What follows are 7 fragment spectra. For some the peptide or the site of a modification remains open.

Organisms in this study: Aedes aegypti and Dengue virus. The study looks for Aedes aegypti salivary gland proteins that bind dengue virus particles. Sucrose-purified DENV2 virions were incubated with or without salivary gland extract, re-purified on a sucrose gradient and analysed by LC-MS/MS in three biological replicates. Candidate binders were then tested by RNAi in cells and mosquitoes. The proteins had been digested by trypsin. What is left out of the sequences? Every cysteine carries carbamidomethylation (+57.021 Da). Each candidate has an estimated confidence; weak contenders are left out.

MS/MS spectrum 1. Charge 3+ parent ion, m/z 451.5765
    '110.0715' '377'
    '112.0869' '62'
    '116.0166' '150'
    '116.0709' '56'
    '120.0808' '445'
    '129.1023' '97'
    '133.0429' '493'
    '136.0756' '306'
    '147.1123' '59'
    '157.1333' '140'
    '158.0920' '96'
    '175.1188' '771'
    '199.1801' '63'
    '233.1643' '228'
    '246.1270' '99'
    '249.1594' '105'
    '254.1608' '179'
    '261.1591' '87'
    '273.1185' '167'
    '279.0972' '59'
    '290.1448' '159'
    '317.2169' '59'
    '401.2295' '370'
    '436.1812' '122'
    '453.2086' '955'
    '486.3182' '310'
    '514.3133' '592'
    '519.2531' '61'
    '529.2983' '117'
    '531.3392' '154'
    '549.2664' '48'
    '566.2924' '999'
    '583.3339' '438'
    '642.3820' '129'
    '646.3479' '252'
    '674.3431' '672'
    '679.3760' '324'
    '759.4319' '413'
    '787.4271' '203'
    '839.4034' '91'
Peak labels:
- 112.0869: Imm-R-NH3
- 120.0808: Imm-F
- 133.0429: Imm-C(cam)
- 136.0756: Imm-Y
- 158.0920: y1-NH3+
- 175.1188: y1+
- 233.1643: int FL-CO
- 254.1608: b2+
- 261.1591: int FL
- 273.1185: y2-NH3+
- 279.0972: int YD
- 290.1448: y2+
- 401.2295: b3+
- 436.1812: y3-NH3+
- 453.2086: y3+
- 486.3182: a4+
- 514.3133: b4+
- 549.2664: y4-NH3+
- 566.2924: y4+
- 646.3479: a5+
- 674.3431: b5+
- 679.3760: y5+
- 759.4319: a6+
- 787.4271: b6+
- 839.4034: y6+
ID: RPFLCILYDR (very strong)
Chemical formula: C62H97N17O15S
Precursor mass error: +0.4 ppm
Intensity explained: 80%

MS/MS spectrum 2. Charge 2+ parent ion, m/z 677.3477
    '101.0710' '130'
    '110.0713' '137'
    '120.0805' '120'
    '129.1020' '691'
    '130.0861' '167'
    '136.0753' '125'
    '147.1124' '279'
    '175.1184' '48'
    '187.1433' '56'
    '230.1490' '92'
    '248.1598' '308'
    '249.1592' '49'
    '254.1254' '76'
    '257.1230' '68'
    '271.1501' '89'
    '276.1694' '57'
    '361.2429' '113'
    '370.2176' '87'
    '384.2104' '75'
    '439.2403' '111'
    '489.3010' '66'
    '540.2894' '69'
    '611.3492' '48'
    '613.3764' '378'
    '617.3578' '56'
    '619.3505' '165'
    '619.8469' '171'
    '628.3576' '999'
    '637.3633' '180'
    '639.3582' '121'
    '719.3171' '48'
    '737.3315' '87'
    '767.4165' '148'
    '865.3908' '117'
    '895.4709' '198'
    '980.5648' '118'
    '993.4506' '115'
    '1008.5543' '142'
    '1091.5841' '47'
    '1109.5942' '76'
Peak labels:
- 101.0710: Imm-Q
- 129.1020: y1-H2O+
- 130.0861: y1-NH3+
- 147.1124: y1+
- 230.1490: y2-H2O+
- 248.1598: y2+
- 254.1254: b2-NH3+
- 257.1230: int QQ
- 271.1501: b2+
- 361.2429: y3+
- 370.2176: b3+
- 384.2104: b7-H3PO4++
- 439.2403: b4-H3PO4+
- 489.3010: y4+
- 540.2894: b5-H3PO4+
- 617.3578: y5+
- 628.3576: precursor-H3PO4++
- 639.3582: b6-H3PO4+
- 719.3171: b6-H2O+
- 737.3315: b6+
- 767.4165: b7-H3PO4+
- 865.3908: b7+
- 895.4709: b8-H3PO4+
- 993.4506: b8+
- 1008.5543: b9-H3PO4+
- 1109.5942: b10-H3PO4+
ID: NRVS(+79.97)TVQQLTK (strong)
Chemical formula: C53H97N18O21P
Precursor mass error: -0.4 ppm
Intensity explained: 73%

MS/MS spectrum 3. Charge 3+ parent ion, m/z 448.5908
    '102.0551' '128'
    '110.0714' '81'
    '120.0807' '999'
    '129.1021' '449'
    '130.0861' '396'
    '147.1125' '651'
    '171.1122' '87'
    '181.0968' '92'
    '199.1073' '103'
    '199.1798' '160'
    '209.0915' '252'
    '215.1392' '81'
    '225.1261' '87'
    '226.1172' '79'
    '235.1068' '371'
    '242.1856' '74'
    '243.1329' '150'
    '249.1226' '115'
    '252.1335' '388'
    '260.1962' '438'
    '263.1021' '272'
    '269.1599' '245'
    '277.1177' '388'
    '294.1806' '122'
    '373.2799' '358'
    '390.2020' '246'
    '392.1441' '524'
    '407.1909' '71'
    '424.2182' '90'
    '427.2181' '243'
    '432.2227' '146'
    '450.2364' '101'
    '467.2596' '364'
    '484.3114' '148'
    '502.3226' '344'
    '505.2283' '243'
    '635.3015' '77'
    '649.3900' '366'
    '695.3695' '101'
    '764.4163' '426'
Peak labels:
- 102.0551: Imm-E
- 120.0807: Imm-F
- 129.1021: y1-H2O+
- 130.0861: y1-NH3+
- 147.1125: y1+
- 171.1122: int PT-CO
- 181.0968: int PT-H2O
- 199.1073: int PT
- 215.1392: int TL
- 225.1261: b4-H2O++
- 235.1068: int DF-CO
- 242.1856: y2-H2O+
- 243.1329: int EL
- 249.1226: int FE-CO
- 252.1335: b2-NH3+
- 260.1962: y2+
- 263.1021: int DF
- 269.1599: b2+
- 277.1177: int FE
- 373.2799: y3+
- 390.2020: int FEL
- 392.1441: int DFE
- 427.2181: int PTLD
- 450.2364: b4-NH3+
- 467.2596: b4+
- 484.3114: y4-H2O+
- 502.3226: y4+
- 505.2283: int LDFE
- 649.3900: y5+
- 695.3695: b6+
- 764.4163: y6+
ID: (+26.02)-NKPTLDFELIK (strong)
Precursor mass error: +0.7 ppm
Intensity explained: 89%

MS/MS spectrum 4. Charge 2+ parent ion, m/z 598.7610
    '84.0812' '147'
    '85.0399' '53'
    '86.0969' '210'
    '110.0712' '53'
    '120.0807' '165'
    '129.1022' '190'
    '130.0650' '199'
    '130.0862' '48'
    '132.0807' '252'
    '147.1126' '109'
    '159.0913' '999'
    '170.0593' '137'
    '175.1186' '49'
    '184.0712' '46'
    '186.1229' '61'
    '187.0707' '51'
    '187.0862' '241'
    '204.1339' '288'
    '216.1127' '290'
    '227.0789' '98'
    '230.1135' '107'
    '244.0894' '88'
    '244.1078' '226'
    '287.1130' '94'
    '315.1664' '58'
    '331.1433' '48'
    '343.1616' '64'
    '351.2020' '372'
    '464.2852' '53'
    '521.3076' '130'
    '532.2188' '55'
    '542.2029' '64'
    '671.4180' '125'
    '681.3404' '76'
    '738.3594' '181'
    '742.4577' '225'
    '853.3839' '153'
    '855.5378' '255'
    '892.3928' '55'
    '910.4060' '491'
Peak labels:
- 84.0812: Imm-K-NH3
- 86.0969: Imm-L/I
- 120.0807: Imm-F
- 129.1022: y1-H2O+
- 130.0862: y1-NH3+
- 147.1126: y1+
- 159.0913: Imm-W
- 186.1229: y2-H2O+
- 204.1339: y2+
- 216.1127: int WG-CO
- 244.1078: int WG
- 287.1130: b2+
- 331.1433: int CGL
- 351.2020: y3+
- 464.2852: y4+
- 521.3076: y5+
- 681.3404: y6+
- 738.3594: y7+
- 853.3839: y8+
- 892.3928: y9-H2O+
- 910.4060: y9+
ID: (+43.01)-GWGDGCGLFGK (moderate)

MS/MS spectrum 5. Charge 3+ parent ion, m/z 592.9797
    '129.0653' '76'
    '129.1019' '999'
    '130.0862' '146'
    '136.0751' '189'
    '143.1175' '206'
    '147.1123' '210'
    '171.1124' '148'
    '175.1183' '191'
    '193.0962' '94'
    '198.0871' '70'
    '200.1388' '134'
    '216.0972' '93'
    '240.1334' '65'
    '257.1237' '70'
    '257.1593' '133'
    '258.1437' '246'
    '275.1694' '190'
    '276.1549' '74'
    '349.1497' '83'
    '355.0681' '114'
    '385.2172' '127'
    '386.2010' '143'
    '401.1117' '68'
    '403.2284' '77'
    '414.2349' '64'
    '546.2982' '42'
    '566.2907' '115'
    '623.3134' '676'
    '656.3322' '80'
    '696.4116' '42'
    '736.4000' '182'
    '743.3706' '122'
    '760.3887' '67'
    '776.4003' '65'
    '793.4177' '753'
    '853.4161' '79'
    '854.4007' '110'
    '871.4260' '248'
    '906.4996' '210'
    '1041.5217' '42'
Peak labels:
- 129.1019: y1-H2O+
- 130.0862: y1-NH3+
- 136.0751: Imm-Y
- 143.1175: int IG-CO
- 147.1123: y1+
- 171.1124: int IG
- 198.0871: int QS-H2O
- 200.1388: b2+
- 216.0972: int QS
- 257.1237: int QQ
- 257.1593: y2-H2O+
- 258.1437: y2-NH3+
- 275.1694: y2+
- 349.1497: int GYQ
- 385.2172: y3-H2O+
- 386.2010: y3-NH3+
- 403.2284: y3+
- 414.2349: b4+
- 566.2907: y4+
- 623.3134: y5+
- 656.3322: b6+
- 736.4000: y6+
- 743.3706: b7+
- 776.4003: y7-NH3+
- 793.4177: y7+
- 853.4161: b8-H2O+
- 854.4007: b8-NH3+
- 871.4260: b8+
- 906.4996: y8+
- 1041.5217: b10+
ID: AKVN(+0.98)NQSQIGLGYQQK (strong) or AKVNN(+0.98)QSQIGLGYQQK (very weak)
The site of the modification is ambiguous.
Chemical formula: C76H125N23O26
Precursor mass error: +0.4 ppm
Intensity explained: 88%

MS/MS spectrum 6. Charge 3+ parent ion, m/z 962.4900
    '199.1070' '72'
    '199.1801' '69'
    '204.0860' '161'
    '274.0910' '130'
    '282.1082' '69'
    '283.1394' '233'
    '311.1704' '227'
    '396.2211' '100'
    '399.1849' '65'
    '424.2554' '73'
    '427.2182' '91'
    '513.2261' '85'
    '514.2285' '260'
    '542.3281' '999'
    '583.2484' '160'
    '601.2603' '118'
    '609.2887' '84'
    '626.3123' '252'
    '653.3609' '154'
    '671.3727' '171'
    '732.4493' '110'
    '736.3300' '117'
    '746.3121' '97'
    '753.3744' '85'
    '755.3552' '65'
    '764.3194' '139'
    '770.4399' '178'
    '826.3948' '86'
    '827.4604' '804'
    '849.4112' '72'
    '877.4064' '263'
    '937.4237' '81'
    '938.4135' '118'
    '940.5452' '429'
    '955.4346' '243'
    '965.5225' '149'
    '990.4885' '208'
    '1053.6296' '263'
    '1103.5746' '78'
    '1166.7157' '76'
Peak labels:
- 282.1082: b3-H2O+
- 283.1394: int PGQ
- 311.1704: int PVN
- 396.2211: int PGQL
- 399.1849: b4+
- 424.2554: int PVNI
- 513.2261: b5+
- 514.2285: int PPFGD
- 542.3281: y5+
- 601.2603: int PPFGDS
- 609.2887: b6-NH3+
- 626.3123: b6+
- 653.3609: y6-H2O+
- 671.3727: y6+
- 755.3552: b7+
- 770.4399: y7+
- 826.3948: b8+
- 827.4604: y8+
- 937.4237: b9-H2O+
- 938.4135: b9-NH3+
- 940.5452: y9+
- 955.4346: b9+
- 965.5225: y18++
- 1053.6296: y10+
- 1166.7157: y11+
ID: DSPVNIEAEPPFGDSYIIIGVEPGQLK with an M+1 precursor (very strong)
Chemical formula: C131H202N30O43
Intensity explained: 74%

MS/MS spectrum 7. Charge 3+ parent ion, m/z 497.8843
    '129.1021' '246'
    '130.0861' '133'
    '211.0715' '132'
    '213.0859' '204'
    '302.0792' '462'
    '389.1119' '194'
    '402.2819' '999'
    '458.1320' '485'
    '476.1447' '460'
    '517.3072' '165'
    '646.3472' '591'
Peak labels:
- 129.1021: y1-H2O+
- 130.0861: y1-NH3+
- 213.0859: int PD
- 302.0792: b2+
- 389.1119: b3+
- 402.2819: y3+
- 458.1320: b4-H2O+
- 476.1447: b4+
- 517.3072: y4+
- 646.3472: y5+
ID: (+26.02)-CDSSPDSAEDVRK (strong)
Precursor mass error: +0.2 ppm
Intensity explained: 97%